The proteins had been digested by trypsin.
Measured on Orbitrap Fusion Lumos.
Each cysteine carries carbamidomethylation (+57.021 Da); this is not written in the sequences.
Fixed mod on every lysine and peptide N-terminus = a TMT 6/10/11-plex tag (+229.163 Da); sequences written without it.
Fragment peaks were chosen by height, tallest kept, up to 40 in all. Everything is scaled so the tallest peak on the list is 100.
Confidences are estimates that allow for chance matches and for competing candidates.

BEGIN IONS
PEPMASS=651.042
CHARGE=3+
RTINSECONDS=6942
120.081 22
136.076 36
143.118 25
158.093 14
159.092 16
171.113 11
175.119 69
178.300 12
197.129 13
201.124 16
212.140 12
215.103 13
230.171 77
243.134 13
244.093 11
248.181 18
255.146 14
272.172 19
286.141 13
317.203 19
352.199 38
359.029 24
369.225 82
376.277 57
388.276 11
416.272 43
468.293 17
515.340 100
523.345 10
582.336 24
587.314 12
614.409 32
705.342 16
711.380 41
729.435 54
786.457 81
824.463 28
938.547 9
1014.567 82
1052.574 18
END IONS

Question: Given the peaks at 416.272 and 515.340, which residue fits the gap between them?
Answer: Measured gap 99.068 versus residue mass 99.068: a match to valine (V).

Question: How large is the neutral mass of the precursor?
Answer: The calculation (m/z − 1.00728) × 3 returns 1950.104 Da.

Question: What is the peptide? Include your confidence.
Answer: SVVVN[Deamidated]GIDLLENVPPR, probability 99%

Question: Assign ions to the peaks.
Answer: [(143.118, "internal-GI-CO"), (158.093, "y1-NH3"), (171.113, "internal-GI"), (175.119, "y1"), (197.129, "internal-VP"), (215.103, "internal-VN[Deamidated]"), (230.171, "whole tag"), (243.134, "internal-LE"), (244.093, "internal-EN"), (255.146, "y2-NH3"), (272.172, "y2"), (286.141, "internal-N[Deamidated]GI"), (317.203, "b1"), (352.199, "y3-NH3"), (369.225, "y3"), (388.276, "a2"), (416.272, "b2"), (468.293, "y4"), (515.340, "b3"), (582.336, "y5"), (614.409, "b4"), (711.380, "y6"), (729.435, "b5"), (786.457, "b6"), (824.463, "y7"), (1014.567, "b8"), (1052.574, "y9")]

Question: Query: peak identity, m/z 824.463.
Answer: Assignment for m/z 824.463: y7, i.e. the last 7 residues (LENVPPR), charge 1+.

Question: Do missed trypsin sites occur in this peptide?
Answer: No missed sites.

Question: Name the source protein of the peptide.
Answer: Coronin-2B (Coro2b, Q8BH44), residues 418 to 433.